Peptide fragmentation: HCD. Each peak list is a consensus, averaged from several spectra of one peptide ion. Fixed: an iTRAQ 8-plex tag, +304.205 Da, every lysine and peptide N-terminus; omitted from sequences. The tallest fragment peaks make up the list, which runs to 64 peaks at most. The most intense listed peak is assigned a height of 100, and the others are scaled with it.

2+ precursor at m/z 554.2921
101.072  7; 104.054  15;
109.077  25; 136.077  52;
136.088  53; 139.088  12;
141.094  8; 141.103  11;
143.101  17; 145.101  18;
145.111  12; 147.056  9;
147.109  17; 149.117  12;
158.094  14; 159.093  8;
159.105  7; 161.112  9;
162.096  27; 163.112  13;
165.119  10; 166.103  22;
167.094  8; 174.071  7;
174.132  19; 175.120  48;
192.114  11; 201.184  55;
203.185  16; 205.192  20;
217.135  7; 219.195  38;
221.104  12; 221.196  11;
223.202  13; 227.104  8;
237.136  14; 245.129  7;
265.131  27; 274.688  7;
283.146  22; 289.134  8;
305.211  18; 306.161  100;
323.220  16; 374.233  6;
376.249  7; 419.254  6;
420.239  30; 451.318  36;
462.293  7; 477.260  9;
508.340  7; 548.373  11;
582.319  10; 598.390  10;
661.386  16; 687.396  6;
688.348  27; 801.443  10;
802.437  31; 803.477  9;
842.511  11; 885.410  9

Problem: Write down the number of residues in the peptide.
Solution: Residue count: 7.

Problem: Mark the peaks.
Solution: 175.120 = y1, 306.161 = y2, 688.348 = y6, 420.239 = b1, 477.260 = b2, 687.396 = b4, 802.437 = b5, 158.094 = y1-NH3, 289.134 = y2-NH3, 104.054 = imm(M), 305.211 = intact tag

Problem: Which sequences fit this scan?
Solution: DGPLDMR (99%)